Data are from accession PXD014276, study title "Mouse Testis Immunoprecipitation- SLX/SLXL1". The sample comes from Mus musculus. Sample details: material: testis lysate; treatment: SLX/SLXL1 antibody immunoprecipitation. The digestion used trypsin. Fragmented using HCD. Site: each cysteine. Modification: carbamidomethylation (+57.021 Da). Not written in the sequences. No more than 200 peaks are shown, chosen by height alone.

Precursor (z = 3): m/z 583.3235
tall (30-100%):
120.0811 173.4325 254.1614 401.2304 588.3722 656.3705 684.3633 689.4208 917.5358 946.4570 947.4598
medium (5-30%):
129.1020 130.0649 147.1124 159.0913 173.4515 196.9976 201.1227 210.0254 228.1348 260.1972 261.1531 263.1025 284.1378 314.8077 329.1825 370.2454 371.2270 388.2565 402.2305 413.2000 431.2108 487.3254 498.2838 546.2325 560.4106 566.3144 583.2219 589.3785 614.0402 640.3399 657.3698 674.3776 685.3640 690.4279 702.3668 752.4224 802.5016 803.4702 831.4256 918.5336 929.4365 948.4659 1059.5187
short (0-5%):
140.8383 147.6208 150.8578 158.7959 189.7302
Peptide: RPFPWFDLTTVQLK (prob. 0.99)
Modified residues: none | Precursor mass error: +1.7 ppm | Share of listed intensity explained: 80% | Cleavages seen: 12 of 13 | Neutral mass: 1746.949 Da
Ion assignments:
120.0811	imm. F
129.1020	y1-H2O
147.1124	y1
159.0913	imm. W
201.1227	internal-TV
228.1348	internal-VQ
254.1614	b2
260.1972	y2
263.1025	internal-FD
284.1378	internal-PW
329.1825	internal-TVQ
370.2454	y3-H2O
371.2270	y3-NH3
388.2565	y3
401.2304	b3
402.2305	b3 isotope
431.2108	internal-FPW
487.3254	y4
498.2838	b4
546.2325	internal-PWFD
588.3722	y5
589.3785	y5 isotope
656.3705	a5
657.3698	a5 isotope
684.3633	b5
685.3640	b5 isotope
689.4208	y6
690.4279	y6 isotope
802.5016	y7
831.4256	b6
917.5358	y8
918.5336	y8 isotope
929.4365	b7-NH3
946.4570	b7
947.4598	b7 isotope
948.4659	b7 2nd isotope